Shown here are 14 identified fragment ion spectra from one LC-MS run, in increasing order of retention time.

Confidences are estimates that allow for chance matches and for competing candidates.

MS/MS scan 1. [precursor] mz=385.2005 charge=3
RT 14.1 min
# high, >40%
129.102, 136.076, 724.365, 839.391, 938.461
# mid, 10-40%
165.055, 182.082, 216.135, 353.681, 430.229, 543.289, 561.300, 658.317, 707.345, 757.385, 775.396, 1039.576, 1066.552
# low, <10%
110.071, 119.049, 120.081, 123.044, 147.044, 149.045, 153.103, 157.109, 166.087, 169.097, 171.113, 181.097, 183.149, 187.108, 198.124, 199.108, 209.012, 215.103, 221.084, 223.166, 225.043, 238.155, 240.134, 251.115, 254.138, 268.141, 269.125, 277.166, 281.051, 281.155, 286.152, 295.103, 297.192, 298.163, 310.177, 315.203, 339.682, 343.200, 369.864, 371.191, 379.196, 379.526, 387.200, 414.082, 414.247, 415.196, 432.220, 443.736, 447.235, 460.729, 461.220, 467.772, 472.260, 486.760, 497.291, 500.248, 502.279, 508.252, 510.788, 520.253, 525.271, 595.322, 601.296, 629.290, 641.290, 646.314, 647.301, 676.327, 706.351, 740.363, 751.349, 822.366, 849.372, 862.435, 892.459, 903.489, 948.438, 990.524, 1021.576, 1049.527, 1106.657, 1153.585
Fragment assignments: 136.08: imm(Y) | 182.08: y(1) | 187.11: int. VD-CO | 198.12: b(2)-H2O | 199.11: b(2)-NH3 | 215.10: int. VD | 216.14: b(2) | 268.14: int. ER-H2O | 286.15: int. ER | 297.19: b(3)-H2O | 298.16: y(4)²⁺ | 310.18: y(2) | 315.20: b(3) | 343.20: int. KVD | 353.68: y(5)-H2O²⁺ | 379.20: prec-H2O³⁺ | 379.53: prec-NH3³⁺ | 414.25: int. REK | 415.20: int. ERE | 430.23: b(4) | 460.73: y(7)-H2O²⁺ | 461.22: y(7)-NH3²⁺ | 486.76: b(8)²⁺ | 500.25: int. VDER | 525.27: y(8)-NH3²⁺ | 543.29: int. EREK | 595.32: y(4) | 706.35: y(5)-H2O | 724.37: y(5) | 822.37: y(6)-NH3 | 839.39: y(6) | 938.46: y(7) | 1049.53: y(8)-NH3 | 1066.55: y(8) | 1153.59: prec
Possible peptides: {"SKVDEREKY": "secure"}
Mods: none | Precursor mass error: +1.9 ppm | Measured neutral mass: 1152.580 Da

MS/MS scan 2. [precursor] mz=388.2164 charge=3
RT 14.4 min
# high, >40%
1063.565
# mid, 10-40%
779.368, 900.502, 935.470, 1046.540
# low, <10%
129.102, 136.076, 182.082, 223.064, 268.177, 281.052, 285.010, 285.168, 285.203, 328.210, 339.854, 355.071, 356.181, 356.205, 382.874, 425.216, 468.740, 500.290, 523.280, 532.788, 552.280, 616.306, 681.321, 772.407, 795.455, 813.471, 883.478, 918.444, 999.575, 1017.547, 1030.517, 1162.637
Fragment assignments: 136.08: imm(Y) | 182.08: y(1) | 285.20: int. KR | 425.22: y(3) | 523.28: y(8)-H2O²⁺ | 779.37: y(6) | 918.44: y(7)-NH3 | 935.47: y(7) | 1046.54: y(8)-NH3 | 1063.57: y(8) | 1162.64: prec
Possible peptides: {"VKRPQERSY": "secure"}
Mods: none | Precursor mass error: +1.6 ppm | Measured neutral mass: 1161.627 Da

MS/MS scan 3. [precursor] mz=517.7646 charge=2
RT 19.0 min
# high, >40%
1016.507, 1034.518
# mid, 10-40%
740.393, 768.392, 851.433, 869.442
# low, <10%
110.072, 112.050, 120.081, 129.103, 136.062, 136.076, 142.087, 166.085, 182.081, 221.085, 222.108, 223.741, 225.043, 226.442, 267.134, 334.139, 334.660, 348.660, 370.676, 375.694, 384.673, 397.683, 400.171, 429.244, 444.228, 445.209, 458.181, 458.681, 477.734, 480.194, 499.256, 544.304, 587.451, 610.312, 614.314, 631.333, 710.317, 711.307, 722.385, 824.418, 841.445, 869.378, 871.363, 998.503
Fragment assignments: 110.07: imm(H) | 120.08: imm(F) | 166.09: y(1) | 267.13: y(2) | 375.69: b(7)-H2O²⁺ | 544.30: b(5) | 614.31: b(6)-NH3 | 631.33: b(6) | 740.39: a(7) | 768.39: b(7) | 841.45: a(8) | 851.43: b(8)-H2O | 869.44: b(8) | 1034.52: prec
Possible peptides: {"RKGMASHTF": "secure"}
Mods: none | Precursor mass error: +1.8 ppm | Measured neutral mass: 1033.515 Da

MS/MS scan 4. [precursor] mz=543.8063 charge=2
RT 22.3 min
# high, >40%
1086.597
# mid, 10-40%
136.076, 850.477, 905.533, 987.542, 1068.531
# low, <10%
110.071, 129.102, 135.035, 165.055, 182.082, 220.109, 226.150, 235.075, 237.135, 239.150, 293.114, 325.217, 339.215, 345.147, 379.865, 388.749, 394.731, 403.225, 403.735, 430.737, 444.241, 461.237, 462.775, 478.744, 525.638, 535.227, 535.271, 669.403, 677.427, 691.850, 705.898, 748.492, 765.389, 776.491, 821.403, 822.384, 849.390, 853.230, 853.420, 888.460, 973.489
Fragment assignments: 110.07: imm(H) | 136.08: imm(Y) | 182.08: y(1) | 237.14: b(2) | 293.11: y(2)-H2O | 339.22: b(6)²⁺ | 388.75: b(7)²⁺ | 677.43: b(6) | 748.49: a(7) | 776.49: b(7) | 850.48: y(7) | 905.53: b(8) | 987.54: y(8)
Possible peptides: {"VHKRGVVEY": "secure"}
Mods: none | Precursor mass error: -0.1 ppm | Measured neutral mass: 1085.598 Da

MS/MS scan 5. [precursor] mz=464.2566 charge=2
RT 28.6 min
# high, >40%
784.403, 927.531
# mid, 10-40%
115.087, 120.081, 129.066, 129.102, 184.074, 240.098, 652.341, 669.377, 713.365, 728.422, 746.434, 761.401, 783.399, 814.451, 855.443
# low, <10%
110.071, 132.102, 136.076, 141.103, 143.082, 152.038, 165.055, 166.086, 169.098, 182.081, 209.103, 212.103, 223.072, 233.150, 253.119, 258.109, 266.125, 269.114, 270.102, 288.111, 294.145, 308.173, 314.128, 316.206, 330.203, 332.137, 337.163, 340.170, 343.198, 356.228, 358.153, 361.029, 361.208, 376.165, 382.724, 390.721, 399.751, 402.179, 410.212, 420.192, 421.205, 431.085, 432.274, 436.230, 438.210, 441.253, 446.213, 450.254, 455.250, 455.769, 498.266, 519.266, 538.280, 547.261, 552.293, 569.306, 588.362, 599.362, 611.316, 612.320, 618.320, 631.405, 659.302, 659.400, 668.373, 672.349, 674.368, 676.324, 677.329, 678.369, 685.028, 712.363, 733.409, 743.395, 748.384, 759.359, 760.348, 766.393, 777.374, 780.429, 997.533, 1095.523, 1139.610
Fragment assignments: 120.08: imm(F) | 136.08: imm(Y) | 182.08: y(1) | 269.11: y(2) | 330.20: b(6)²⁺ | 390.72: y(7)²⁺ | 432.27: b(3) | 455.25: prec-H2O²⁺ | 588.36: b(5) | 631.41: a(6) | 652.34: y(6) | 659.40: b(6) | 728.42: b(7)-H2O | 746.43: b(7) | 780.43: y(7)
Possible peptides: {"FKRVGASY": "probable"}
Mods: none | Precursor mass error: +1.3 ppm | Measured neutral mass: 926.499 Da

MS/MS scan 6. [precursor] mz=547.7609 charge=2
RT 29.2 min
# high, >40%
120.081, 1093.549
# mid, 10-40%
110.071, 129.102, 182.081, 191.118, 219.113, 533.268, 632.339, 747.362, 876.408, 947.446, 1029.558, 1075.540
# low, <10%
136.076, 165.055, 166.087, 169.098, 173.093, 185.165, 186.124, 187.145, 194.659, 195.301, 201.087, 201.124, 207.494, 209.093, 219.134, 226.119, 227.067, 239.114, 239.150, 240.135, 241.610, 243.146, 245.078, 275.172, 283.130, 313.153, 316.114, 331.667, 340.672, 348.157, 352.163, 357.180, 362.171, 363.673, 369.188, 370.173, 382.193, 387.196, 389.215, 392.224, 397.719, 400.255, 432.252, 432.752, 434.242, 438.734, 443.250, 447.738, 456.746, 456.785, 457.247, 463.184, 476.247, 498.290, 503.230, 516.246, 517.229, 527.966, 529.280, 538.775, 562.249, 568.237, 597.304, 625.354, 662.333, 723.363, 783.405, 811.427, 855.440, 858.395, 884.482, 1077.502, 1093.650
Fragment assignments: 120.08: imm(F) | 173.09: int. AE-CO | 186.12: int. KG | 191.12: a(2) | 201.09: int. AE | 219.11: b(2) | 227.07: int. ED-H2O | 243.15: int. NK | 245.08: int. ED | 275.17: y(3) | 316.11: int. AED | 348.16: b(3) | 387.20: int. GSNK | 389.22: y(4) | 463.18: b(4) | 476.25: y(5) | 516.25: y(6)-NH3 | 533.27: y(6) | 562.25: b(5) | 632.34: y(7) | 747.36: y(8) | 858.40: y(9)-H2O | 876.41: y(9) | 947.45: y(10)
Possible peptides: {"FAEDVGSNKGA": "secure"}
Mods: none | Precursor mass error: +3.0 ppm | Measured neutral mass: 1093.507 Da

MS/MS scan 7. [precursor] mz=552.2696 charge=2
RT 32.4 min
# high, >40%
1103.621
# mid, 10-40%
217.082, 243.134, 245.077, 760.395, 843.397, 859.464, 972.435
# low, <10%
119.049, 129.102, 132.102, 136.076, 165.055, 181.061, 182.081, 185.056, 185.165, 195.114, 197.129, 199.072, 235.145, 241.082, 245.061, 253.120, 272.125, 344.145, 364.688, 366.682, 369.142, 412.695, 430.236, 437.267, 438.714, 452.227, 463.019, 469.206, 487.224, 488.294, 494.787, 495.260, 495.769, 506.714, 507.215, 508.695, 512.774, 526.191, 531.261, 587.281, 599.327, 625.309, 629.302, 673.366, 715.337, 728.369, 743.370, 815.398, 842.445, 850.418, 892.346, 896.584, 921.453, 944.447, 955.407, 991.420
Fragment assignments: 132.10: y(1) | 217.08: a(2) | 243.13: y(2)-H2O | 245.08: b(2) | 344.15: b(3) | 430.24: y(7)²⁺ | 587.28: b(5) | 673.37: y(5) | 715.34: b(6) | 743.37: y(6)-NH3 | 760.40: y(6) | 815.40: a(7) | 842.45: y(7)-NH3 | 843.40: b(7) | 859.46: y(7) | 944.45: a(8) | 955.41: b(8)-NH3 | 972.44: b(8)
Possible peptides: {"DEVSRQQEL": "secure"}
Mods: none | Precursor mass error: -0.7 ppm | Measured neutral mass: 1102.525 Da

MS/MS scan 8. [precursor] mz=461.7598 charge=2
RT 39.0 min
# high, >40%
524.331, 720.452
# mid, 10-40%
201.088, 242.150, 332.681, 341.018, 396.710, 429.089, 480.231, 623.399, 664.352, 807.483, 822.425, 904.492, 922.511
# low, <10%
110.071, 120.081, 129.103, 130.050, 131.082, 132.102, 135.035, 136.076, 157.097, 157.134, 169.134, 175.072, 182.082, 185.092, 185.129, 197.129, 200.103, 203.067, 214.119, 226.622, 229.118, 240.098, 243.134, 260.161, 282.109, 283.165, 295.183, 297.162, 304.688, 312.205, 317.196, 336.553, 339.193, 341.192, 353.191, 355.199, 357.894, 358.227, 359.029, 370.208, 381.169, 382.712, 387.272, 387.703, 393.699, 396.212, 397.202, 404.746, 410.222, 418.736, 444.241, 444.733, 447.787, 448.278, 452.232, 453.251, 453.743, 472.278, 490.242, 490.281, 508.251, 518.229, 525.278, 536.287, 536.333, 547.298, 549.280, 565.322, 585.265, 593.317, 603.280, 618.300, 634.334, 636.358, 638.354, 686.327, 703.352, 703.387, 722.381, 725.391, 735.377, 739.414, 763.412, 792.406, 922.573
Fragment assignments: 110.07: imm(H) | 132.10: y(1) | 175.07: a(2) | 203.07: b(2) | 282.11: b(3)-H2O | 312.21: y(5)²⁺ | 387.27: y(3) | 387.70: b(7)-NH3²⁺ | 396.21: b(7)²⁺ | 524.33: y(4) | 623.40: y(5) | 720.45: y(6) | 807.48: y(7) | 922.51: prec
Possible peptides: {"DSPVHRVL": "secure"}
Mods: none | Precursor mass error: +2.0 ppm | Measured neutral mass: 921.505 Da

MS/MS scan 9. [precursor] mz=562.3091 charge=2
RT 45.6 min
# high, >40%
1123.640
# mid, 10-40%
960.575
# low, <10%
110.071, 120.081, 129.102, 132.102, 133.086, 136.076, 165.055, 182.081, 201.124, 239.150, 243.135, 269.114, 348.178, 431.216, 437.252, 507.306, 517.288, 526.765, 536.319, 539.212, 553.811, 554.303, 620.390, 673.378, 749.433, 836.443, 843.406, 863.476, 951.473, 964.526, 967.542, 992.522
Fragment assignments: 110.07: imm(H) | 132.10: y(1) | 243.14: y(2)-H2O | 507.31: b(4) | 620.39: b(5) | 749.43: b(6) | 863.48: b(7) | 964.53: a(8) | 992.52: b(8)
Possible peptides: {"KLQHLENEL": "probable"}
Mods: none | Precursor mass error: +0.3 ppm | Measured neutral mass: 1122.604 Da
Likely co-fragmented peptide: ATDYHVRVY (2+), giving 182.08: y(1) | 437.25: y(3) | 536.32: y(4) | 673.38: y(5) | 836.44: y(6) | 951.47: y(7)

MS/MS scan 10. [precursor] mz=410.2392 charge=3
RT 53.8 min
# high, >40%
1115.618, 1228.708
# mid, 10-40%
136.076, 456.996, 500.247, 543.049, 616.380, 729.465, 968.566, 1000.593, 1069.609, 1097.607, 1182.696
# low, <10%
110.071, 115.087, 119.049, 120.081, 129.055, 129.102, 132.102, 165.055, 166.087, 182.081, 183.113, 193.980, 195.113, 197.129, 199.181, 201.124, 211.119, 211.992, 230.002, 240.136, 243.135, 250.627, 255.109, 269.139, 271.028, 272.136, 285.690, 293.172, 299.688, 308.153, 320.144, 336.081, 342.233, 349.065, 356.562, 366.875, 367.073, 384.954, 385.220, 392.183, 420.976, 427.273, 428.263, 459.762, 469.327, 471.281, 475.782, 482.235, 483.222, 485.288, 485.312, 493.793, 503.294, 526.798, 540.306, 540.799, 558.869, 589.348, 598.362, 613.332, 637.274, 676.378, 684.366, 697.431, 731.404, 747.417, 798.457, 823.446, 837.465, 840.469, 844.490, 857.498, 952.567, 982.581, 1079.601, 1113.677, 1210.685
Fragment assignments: 132.10: y(1) | 243.14: y(2)-H2O | 250.63: b(4)²⁺ | 255.11: b(2)-NH3 | 272.14: b(2) | 299.69: y(5)-H2O²⁺ | 385.22: b(3) | 469.33: int. LARK | 475.78: b(8)-H2O²⁺ | 482.24: b(4)-H2O | 483.22: b(4)-NH3 | 500.25: b(4) | 540.31: b(9)-H2O²⁺ | 540.80: b(9)-NH3²⁺ | 613.33: b(5) | 616.38: y(5) | 684.37: b(6) | 729.47: y(6) | 823.45: b(7)-NH3 | 840.47: b(7) | 844.49: y(7) | 968.57: b(8) | 1069.61: a(9) | 1079.60: b(9)-H2O | 1097.61: b(9) | 1113.68: y(9) | 1228.71: prec
Possible peptides: {"DRLDLARKEL": "secure"}
Mods: none | Precursor mass error: +1.8 ppm | Measured neutral mass: 1227.696 Da

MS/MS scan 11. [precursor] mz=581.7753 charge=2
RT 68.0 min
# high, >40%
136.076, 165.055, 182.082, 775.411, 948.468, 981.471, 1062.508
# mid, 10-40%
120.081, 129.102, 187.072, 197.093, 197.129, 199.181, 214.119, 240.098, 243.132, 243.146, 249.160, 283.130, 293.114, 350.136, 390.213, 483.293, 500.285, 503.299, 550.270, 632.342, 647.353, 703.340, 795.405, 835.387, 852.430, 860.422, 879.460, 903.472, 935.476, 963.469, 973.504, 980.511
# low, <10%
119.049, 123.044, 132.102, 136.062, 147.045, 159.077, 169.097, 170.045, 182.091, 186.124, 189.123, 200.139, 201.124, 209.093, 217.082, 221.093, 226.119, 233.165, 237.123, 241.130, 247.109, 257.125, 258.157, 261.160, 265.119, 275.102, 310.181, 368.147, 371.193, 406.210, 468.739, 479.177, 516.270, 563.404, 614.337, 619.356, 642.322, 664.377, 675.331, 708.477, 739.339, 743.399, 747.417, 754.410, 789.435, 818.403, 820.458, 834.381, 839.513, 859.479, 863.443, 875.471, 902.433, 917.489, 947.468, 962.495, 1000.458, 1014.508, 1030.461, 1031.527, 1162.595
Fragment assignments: 120.08: imm(F) | 136.08: imm(Y) | 182.08: y(1) | 226.12: b(2)-NH3 | 243.15: b(2) | 293.11: y(2)-H2O | 350.14: y(3)-H2O | 368.15: y(3) | 390.21: b(3) | 479.18: int. EYGE | 503.30: b(4) | 614.34: b(5)-H2O | 632.34: b(5) | 795.41: b(6) | 852.43: b(7) | 963.47: b(8)-H2O | 981.47: b(8)
Possible peptides: {"NKFIEYGEY": "secure"}
Mods: none | Precursor mass error: +1.6 ppm | Measured neutral mass: 1161.536 Da

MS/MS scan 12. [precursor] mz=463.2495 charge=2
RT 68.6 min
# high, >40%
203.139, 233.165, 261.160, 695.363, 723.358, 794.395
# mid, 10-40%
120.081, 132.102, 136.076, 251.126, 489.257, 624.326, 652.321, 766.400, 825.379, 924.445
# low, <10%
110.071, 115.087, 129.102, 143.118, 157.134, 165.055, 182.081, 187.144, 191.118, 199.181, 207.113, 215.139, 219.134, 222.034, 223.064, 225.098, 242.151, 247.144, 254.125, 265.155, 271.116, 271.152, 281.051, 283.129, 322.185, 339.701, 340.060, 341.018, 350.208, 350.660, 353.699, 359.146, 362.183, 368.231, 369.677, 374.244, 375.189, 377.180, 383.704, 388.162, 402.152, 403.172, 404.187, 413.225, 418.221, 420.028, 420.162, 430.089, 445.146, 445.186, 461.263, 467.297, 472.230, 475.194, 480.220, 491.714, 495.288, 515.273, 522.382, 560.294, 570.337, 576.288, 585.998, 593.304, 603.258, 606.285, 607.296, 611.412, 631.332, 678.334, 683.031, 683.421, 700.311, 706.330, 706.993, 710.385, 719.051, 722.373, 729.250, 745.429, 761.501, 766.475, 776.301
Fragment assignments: 120.08: imm(F) | 132.10: y(1) | 136.08: imm(Y) | 203.14: y(2) | 254.13: b(2)-NH3 | 271.15: b(2) | 362.18: b(6)²⁺ | 377.18: int. AYAA | 418.22: b(3) | 461.26: a(4) | 472.23: b(4)-NH3 | 489.26: b(4) | 624.33: a(5) | 652.32: b(5) | 695.36: a(6) | 706.33: b(6)-NH3 | 723.36: b(6) | 766.40: a(7) | 794.40: b(7)
Possible peptides: {"NRFAYAAL": "secure"}
Mods: none | Precursor mass error: +2.9 ppm | Measured neutral mass: 924.484 Da

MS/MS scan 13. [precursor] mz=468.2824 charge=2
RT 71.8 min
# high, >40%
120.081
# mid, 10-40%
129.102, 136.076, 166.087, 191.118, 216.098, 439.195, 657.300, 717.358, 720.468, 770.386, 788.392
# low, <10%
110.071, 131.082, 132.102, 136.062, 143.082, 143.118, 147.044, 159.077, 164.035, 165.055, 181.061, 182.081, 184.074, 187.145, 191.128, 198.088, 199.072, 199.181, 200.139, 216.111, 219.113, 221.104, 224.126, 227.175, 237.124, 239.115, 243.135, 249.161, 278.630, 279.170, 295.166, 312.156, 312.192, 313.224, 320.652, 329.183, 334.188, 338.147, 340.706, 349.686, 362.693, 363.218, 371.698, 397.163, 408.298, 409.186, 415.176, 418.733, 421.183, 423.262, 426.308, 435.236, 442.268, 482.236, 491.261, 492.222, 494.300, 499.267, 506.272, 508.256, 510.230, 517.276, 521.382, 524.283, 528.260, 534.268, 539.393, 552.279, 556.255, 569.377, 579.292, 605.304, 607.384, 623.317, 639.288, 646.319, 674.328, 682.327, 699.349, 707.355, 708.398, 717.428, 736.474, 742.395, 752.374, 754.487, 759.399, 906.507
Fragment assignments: 136.08: imm(Y) | 182.08: y(1) | 198.09: b(2)-H2O | 199.07: b(2)-NH3 | 216.10: b(2) | 295.17: y(2) | 312.16: b(3)-NH3 | 329.18: b(3) | 423.26: y(3) | 442.27: b(4) | 494.30: y(4) | 607.38: y(5) | 720.47: y(6) | 736.47: b(7)-H2O | 754.49: b(7)
Possible peptides: {"SQLLAKIY": "probable"}
Mods: none | Precursor mass error: +1.6 ppm | Measured neutral mass: 934.550 Da

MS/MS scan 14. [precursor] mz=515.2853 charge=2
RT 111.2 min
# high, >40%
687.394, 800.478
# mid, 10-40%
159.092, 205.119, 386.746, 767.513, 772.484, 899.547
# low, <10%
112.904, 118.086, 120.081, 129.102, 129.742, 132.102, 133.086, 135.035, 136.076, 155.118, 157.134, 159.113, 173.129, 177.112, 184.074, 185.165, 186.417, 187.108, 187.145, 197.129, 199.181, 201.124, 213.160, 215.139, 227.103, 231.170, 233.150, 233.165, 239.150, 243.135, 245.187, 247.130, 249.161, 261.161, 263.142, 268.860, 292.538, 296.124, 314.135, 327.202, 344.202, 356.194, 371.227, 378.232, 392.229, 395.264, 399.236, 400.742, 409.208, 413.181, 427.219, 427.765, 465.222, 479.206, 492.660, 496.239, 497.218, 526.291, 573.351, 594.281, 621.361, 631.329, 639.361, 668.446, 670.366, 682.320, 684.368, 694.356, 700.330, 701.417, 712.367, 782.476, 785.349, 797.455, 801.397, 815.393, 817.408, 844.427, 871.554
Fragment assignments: 118.09: y(1) | 159.09: imm(W) | 185.17: a(2) | 187.11: y(2)-H2O | 205.12: y(2) | 213.16: b(2) | 399.24: b(3) | 631.33: y(6) | 684.37: a(6) | 694.36: b(6)-H2O | 712.37: b(6) | 817.41: y(7)
Possible peptides: {"VLWPESISV": "probable"}
Mods: none | Precursor mass error: +1.7 ppm | Measured neutral mass: 1028.556 Da

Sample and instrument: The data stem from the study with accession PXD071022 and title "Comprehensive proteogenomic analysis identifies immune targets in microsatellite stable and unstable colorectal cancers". The sample originates from Homo sapiens. Sample conditions: material: primary tumor tissue (colon); clinical group: colorectal adenocarcinoma; extract: HLA class I peptides (W6/32 immunoprecipitation). Take into account that no protease digestion was applied to these peptides. Instrument used: Orbitrap Ascend.